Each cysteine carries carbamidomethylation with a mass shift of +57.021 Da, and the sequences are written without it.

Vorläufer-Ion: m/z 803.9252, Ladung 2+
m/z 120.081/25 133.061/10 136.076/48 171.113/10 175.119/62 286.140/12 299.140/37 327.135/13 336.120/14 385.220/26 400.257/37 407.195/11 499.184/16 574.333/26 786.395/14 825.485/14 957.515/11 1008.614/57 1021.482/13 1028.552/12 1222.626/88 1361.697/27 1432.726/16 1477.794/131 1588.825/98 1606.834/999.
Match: EVRPGSLFAAFAGER
Match probability: 0.80
Not ruled out: none in contention
Neutral mass: 1605.836 Da
Assigned peaks: 1606.834 -> parent; 1477.794 -> y14; 1222.626 -> y12; 175.119 -> y1; 1361.697 -> y13-NH3; 385.220 -> b3; 120.081 -> immonium F; 1432.726 -> b14; 1028.552 -> b10; 957.515 -> b9

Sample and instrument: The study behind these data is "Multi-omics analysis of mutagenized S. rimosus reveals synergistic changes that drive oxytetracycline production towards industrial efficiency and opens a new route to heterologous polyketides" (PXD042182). Origin (species): Streptomyces rimosus subsp. rimosus. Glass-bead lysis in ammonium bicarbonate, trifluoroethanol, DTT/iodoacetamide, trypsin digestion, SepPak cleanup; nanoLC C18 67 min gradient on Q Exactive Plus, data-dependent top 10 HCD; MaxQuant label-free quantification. The protease here was trypsin. Where isotope peaks gave a fragment's charge, it was converted to its singly charged m/z.